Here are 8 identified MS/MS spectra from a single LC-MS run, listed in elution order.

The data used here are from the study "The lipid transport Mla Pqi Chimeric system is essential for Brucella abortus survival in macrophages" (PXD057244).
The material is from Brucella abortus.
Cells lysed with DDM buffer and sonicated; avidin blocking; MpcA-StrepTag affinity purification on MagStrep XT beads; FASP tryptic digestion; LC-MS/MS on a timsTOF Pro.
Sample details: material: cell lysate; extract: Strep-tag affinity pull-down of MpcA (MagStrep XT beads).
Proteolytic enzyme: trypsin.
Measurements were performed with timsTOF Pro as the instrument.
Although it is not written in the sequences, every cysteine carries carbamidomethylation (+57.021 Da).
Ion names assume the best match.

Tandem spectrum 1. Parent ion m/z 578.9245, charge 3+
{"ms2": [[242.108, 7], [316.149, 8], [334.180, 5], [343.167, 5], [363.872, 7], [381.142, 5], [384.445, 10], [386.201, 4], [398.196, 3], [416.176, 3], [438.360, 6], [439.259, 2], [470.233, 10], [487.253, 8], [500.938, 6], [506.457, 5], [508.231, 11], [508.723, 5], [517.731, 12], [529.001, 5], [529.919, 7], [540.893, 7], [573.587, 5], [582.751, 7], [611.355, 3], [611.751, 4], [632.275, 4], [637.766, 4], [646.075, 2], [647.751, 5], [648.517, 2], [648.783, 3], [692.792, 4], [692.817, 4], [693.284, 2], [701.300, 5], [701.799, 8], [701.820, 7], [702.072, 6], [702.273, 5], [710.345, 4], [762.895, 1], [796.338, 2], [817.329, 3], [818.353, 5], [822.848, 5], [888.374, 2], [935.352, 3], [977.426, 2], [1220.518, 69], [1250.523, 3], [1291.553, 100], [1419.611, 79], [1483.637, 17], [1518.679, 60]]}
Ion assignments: 316.149 (b3), 508.723 (y8-H2O^2+), 517.731 (y8^2+), 637.766 (y11-NH3^2+), 701.300 (b7), 701.799 (y12-NH3^2+), 888.374 (y7-NH3), 1220.518 (y10), 1291.553 (y11), 1419.611 (y12), 1518.679 (y13)
Proposed peptide: TDVQAGEERSEENDR
Est. probability: 90%
Elemental formula: C66H107N23O32; Intensity explained: 61%; Cleavages seen: 5 of 14

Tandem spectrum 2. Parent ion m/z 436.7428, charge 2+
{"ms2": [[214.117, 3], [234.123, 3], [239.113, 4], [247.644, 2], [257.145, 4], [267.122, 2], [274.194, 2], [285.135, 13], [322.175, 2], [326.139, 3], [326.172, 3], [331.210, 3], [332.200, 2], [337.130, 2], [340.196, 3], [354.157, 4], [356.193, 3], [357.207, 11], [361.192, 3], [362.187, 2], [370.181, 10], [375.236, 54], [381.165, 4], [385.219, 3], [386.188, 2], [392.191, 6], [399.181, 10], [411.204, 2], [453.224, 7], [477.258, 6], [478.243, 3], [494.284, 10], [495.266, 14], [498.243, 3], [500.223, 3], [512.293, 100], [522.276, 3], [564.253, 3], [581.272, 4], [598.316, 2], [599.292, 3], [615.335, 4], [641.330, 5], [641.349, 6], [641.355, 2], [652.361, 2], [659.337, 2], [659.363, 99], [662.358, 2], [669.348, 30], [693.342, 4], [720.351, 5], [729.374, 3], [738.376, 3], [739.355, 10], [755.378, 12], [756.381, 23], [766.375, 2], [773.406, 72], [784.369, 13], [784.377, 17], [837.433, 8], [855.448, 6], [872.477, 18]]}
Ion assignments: 214.117 (b2), 239.113 (internal HT), 247.644 (y4-H2O^2+), 285.135 (internal FH), 361.192 (b3), 375.236 (y3), 494.284 (y4-H2O), 495.266 (y4-NH3), 498.243 (b4), 500.223 (internal NFHT), 512.293 (y4), 599.292 (b5), 641.349 (y5-H2O), 659.363 (y5), 756.381 (y6-NH3), 773.406 (y6), 872.477 (parent)
Proposed peptide: VNFHTVR
Est. probability: 99%
Elemental formula: C39H61N13O10; Intensity explained: 64%; Cleavages seen: 5 of 6

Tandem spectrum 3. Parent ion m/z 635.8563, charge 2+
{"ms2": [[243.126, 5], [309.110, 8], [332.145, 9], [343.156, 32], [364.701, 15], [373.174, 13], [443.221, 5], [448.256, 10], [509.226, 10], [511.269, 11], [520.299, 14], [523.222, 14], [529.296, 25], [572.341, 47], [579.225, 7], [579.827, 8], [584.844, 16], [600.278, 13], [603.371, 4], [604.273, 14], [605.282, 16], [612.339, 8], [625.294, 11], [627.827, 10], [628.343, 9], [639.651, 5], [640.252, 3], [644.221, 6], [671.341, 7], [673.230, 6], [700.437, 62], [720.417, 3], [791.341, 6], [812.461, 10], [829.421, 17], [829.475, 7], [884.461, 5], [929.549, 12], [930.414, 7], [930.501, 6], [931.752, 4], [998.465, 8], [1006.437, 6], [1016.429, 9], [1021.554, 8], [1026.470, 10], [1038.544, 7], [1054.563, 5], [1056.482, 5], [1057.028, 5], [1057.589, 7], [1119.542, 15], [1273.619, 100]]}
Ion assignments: 343.156 (b3), 520.299 (y10-H2O^2+), 529.296 (y10^2+), 572.341 (y6), 700.437 (y7), 812.461 (y8-NH3), 829.475 (y8), 1057.589 (y10)
Proposed peptide: NVEVEKPSVAAK
Est. probability: 90%
Elemental formula: C55H95N15O19; Intensity explained: 30%; Cleavages seen: 5 of 11

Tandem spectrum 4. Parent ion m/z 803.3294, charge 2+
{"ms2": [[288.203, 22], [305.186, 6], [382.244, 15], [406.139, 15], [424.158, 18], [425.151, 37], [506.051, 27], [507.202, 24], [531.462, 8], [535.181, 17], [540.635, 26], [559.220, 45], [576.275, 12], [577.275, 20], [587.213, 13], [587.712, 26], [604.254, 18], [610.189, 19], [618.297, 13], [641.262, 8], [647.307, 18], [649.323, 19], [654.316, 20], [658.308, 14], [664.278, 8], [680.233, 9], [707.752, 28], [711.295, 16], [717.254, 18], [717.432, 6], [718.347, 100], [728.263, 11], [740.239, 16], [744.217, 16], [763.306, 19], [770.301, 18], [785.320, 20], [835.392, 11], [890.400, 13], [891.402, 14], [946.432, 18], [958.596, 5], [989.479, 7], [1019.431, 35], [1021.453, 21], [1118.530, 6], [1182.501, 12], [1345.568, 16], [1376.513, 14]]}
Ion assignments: 406.139 (b3-H2O), 424.158 (b3), 559.220 (a4), 576.275 (y5), 587.213 (b4), 647.307 (y6), 664.278 (y12-H2O^2+), 718.347 (y7), 890.400 (y9), 891.402 (y9 isotope), 1019.431 (y10), 1182.501 (y11), 1345.568 (y12)
Proposed peptide: EMYYEGDAADTQGR
Est. probability: 99%
Elemental formula: C66H96N18O27S; Intensity explained: 35%; Cleavages seen: 7 of 13

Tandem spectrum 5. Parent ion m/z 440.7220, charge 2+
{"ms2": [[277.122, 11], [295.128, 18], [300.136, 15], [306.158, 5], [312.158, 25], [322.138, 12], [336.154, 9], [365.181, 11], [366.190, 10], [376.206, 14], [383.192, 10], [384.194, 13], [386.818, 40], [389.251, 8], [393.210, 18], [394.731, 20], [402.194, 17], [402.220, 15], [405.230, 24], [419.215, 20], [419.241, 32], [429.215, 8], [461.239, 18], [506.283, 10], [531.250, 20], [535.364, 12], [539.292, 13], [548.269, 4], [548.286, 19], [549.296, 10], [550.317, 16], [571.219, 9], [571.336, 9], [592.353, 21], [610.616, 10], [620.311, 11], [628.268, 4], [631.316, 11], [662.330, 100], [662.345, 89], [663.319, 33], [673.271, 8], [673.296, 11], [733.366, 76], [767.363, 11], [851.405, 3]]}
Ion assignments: 306.158 (y2), 402.220 (y3-NH3), 419.241 (y3), 531.250 (y4-NH3), 548.286 (y4), 662.330 (y5), 733.366 (y6)
Proposed peptide: FANEIMR
Est. probability: 99%
Elemental formula: C38H61N11O11S; Intensity explained: 30%; Cleavages seen: 5 of 6

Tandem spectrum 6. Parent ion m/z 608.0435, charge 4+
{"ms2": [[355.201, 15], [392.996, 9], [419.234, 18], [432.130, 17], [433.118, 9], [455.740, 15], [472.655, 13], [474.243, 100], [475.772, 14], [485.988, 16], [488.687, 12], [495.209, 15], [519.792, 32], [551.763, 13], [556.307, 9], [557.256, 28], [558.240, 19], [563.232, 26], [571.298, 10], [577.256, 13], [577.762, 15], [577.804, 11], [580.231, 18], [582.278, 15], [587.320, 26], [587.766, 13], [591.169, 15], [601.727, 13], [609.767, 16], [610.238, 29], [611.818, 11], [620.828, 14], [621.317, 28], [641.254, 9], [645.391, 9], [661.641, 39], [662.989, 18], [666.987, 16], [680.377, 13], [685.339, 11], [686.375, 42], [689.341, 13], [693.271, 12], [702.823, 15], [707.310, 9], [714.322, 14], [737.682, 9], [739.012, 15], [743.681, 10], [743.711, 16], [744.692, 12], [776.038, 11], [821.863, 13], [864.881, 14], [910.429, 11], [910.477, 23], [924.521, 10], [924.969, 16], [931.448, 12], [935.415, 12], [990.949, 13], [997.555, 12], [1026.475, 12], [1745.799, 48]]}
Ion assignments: 355.201 (internal KPE), 455.740 (y10^2+), 474.243 (y6), 519.792 (y11^2+), 587.320 (y7), 611.818 (y13-H2O^2+), 620.828 (y13^2+), 661.641 (y20^3+), 743.681 (y22^3+), 864.881 (b16-NH3^2+), 910.477 (y10), 1026.475 (b10), 1745.799 (b16)
Proposed peptide: SLM(ox)VHVGGDNYSDKPEPLGGGGAR
Est. probability: 90%
Elemental formula: C102H161N31O36S; Intensity explained: 32%; Cleavages seen: 9 of 23

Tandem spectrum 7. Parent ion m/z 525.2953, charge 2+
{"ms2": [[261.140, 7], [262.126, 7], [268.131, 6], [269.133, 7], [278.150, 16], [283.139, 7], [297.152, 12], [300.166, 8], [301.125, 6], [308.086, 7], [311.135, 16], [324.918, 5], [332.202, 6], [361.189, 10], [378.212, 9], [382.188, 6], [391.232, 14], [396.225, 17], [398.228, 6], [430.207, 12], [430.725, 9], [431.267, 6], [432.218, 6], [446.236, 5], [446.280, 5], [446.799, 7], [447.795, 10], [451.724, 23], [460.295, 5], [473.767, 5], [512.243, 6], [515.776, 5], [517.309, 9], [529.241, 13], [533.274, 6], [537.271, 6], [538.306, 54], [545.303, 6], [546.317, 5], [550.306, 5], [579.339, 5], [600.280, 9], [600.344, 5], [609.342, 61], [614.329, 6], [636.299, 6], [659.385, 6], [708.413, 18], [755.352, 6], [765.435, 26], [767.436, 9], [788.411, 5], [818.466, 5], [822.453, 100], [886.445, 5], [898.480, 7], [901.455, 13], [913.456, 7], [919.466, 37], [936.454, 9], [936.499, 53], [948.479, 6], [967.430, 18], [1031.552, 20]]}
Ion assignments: 268.131 (b3-NH3), 278.150 (y2), 391.232 (y3), 431.267 (internal VAFL), 538.306 (y4), 609.342 (y5), 708.413 (y6), 765.435 (y7), 822.453 (y8), 886.445 (b9-NH3), 919.466 (y9-NH3), 936.499 (y9)
Proposed peptide: LNGGVAFLMK
Est. probability: 99%
Elemental formula: C48H80N12O12S; Intensity explained: 48%; Cleavages seen: 8 of 9

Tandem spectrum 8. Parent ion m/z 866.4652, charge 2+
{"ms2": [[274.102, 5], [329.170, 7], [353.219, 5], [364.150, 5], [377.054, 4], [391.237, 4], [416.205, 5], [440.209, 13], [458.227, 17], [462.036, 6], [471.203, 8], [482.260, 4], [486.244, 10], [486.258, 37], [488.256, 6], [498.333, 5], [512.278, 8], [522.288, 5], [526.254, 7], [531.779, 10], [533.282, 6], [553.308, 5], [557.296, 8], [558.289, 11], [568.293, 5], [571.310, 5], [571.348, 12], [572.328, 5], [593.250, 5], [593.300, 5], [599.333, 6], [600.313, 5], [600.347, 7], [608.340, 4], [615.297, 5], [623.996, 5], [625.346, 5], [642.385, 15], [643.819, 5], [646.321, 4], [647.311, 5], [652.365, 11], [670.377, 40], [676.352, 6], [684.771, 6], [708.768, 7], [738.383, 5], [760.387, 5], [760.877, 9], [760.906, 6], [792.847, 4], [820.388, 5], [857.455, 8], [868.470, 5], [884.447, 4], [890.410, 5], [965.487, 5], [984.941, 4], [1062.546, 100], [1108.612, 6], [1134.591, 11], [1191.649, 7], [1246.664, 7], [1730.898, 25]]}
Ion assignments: 274.102 (internal TGD), 353.219 (b4-H2O), 391.237 (y3), 486.258 (b5), 531.779 (y10^2+), 558.289 (y11-H2O^2+), 571.348 (a6), 599.333 (b6), 642.385 (a7), 652.365 (b7-H2O), 670.377 (b7), 760.387 (y15^2+), 857.455 (parent-H2O^2+), 965.487 (y9), 1062.546 (y10), 1246.664 (y12)
Proposed peptide: VITGDLAPETGSISFPK
Est. probability: 90%
Elemental formula: C78H126N18O26; Intensity explained: 47%; Cleavages seen: 6 of 16